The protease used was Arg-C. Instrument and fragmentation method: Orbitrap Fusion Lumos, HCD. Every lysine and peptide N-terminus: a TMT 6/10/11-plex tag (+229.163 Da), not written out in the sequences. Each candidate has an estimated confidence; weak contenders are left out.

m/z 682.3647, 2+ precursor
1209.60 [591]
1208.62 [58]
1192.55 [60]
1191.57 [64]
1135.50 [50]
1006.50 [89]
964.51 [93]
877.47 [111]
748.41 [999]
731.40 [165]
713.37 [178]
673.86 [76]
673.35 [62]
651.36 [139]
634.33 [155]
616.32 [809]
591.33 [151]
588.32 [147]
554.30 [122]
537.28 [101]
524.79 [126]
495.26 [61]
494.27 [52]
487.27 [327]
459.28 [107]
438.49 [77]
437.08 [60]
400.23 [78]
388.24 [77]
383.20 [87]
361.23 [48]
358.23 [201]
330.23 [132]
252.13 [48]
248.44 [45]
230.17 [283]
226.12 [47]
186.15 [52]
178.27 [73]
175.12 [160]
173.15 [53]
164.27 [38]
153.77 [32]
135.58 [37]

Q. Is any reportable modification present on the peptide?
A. No modification to report.

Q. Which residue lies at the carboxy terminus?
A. That is arginine (R).

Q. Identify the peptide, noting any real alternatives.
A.
* QEEPPPGPQR 99%

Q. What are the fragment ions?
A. 748.41 y7 | 616.32 b3 | 487.27 b2 | 230.17 whole tag | 358.23 b1 | 713.37 b4 | 175.12 y1 | 634.33 y6-NH3 | 588.32 a3 | 651.36 y6 | 330.23 a1 | 554.30 y5 | 459.28 a2 | 537.28 y5-NH3 | 1006.50 y9 | 383.20 y3-NH3 | 400.23 y3 | 673.35 p-H2O²⁺ | 226.12 internal PQ

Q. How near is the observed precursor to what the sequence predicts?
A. Expected m/z 682.3620; deviation +3.9 ppm.

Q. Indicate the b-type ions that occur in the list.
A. b1, b2, b3 and b4.

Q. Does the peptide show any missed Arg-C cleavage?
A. The peptide contains none.

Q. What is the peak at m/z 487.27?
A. For m/z 487.27, the assignment is b2: the first 2 residues (QE), charge 1+.